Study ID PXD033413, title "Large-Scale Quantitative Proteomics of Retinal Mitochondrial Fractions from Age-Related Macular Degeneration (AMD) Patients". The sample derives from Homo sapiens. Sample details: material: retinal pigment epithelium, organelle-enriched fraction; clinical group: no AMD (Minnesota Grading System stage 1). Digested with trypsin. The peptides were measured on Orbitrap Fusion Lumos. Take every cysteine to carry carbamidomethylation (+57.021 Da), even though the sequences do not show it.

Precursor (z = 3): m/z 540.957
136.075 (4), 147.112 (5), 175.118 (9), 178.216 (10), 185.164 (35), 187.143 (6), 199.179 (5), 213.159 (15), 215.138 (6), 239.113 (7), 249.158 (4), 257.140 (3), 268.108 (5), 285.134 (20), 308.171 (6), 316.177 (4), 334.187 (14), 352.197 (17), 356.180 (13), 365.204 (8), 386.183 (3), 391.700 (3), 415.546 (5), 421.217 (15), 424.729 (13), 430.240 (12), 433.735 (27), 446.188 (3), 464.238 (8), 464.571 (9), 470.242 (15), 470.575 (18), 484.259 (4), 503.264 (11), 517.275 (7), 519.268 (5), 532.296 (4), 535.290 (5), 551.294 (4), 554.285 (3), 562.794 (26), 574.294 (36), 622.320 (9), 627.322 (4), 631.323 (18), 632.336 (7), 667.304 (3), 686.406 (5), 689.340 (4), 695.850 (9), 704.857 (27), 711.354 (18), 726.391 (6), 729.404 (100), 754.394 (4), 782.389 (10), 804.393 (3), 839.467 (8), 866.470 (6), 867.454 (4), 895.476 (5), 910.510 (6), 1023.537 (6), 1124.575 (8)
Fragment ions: 175.118 (y1 +R) | 430.240 (y4 +PTG) | 517.275 (y5 +S) | 574.294 (y6 +G) | 711.354 (y7 +H) | 356.180 (y7++) | 782.389 (y8 +A) | 391.700 (y8++) | 895.476 (y9 +L) | 1023.537 (y10 +Q) | 1124.575 (y11 +T) | 562.794 (y11++) | 631.323 (y12++ +H) | 421.217 (y12+++) | 704.857 (y13++ +F) | 470.242 (y13+++) | 754.394 (y14++ +V) | 213.159 (b2 +LV) | 726.391 (b6) | 839.467 (b7 +L) | 910.510 (b8 +A) | 503.264 (y10-H2O++) | 554.285 (y11-NH3++) | 622.320 (y12-H2O++) | 695.850 (y13-H2O++) | 185.164 (a2) | 535.290 (prec-NH3+++) | 239.113 (int. HT) | 257.140 (int. FH-CO) | 285.134 (int. FH) | 386.183 (int. FHT) | 470.575 (y13+++ isotope)
Ranking:
1. LVFHTQLAHGSPTGR, 0.99
Elemental formula: C72H113N23O20; Calculated mass: 1619.8532 Da; Intensity explained: 56%; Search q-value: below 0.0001; Species: Homo sapiens